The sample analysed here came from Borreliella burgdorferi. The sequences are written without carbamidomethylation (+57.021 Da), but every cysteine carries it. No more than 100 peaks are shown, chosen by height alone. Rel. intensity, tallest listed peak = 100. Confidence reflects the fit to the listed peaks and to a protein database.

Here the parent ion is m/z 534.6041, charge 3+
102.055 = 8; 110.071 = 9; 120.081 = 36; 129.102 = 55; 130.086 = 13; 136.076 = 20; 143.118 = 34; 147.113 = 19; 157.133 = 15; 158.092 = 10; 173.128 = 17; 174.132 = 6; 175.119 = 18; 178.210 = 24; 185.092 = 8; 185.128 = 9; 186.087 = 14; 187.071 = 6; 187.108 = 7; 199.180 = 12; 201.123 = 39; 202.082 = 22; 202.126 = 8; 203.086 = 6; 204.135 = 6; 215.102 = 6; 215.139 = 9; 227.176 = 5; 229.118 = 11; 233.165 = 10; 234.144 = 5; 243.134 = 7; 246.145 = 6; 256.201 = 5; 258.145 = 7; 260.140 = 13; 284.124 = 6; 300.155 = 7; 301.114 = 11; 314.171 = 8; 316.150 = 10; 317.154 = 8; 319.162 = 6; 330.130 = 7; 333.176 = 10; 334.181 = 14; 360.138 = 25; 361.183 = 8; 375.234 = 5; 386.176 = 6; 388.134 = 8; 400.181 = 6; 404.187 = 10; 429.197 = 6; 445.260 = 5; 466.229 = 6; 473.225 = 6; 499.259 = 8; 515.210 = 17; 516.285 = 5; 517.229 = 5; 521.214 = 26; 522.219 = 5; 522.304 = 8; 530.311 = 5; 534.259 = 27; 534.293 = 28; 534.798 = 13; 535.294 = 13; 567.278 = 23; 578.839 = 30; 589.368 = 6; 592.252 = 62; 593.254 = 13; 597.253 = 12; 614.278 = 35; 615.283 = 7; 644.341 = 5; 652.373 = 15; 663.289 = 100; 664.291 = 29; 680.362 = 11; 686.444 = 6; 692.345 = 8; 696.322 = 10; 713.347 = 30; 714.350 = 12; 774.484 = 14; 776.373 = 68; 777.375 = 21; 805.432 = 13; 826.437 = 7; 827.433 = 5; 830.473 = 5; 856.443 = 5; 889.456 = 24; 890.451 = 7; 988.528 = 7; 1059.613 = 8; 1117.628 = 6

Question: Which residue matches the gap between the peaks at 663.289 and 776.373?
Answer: Taking the difference yields 113.084, in agreement with leucine or isoleucine (L/I), residue mass 113.084.

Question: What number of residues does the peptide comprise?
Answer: The peptide is 15 residues long.

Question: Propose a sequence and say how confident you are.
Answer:
1. NADVDVVIIAACGER (confidence 99%)

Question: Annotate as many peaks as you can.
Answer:
102.055 immonium E
158.092 a2
175.119 y1
186.087 b2
301.114 b3
314.171 VDV internal
330.130 DVD internal
360.138 AACG internal
361.183 y3
400.181 b4
429.197 DVDV internal
515.210 b5
521.214 y4
522.219 y4 M+1
592.252 y5
593.254 y5 M+1
597.253 b6-NH3
614.278 b6
615.283 b6 M+1
663.289 y6
664.291 y6 M+1
696.322 b7-NH3
713.347 b7
714.350 b7 M+1
776.373 y7
777.375 y7 M+1
826.437 b8
827.433 b8 M+1
889.456 y8
890.451 y8 M+1
988.528 y9

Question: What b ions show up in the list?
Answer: b2, b3, b4, b5, b6, b7 and b8.

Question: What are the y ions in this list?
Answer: y1, y3, y4, y5, y6, y7, y8 and y9.

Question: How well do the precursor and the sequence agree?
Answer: The theoretical value, m/z 534.6032, yields a relative error of +1.6 ppm.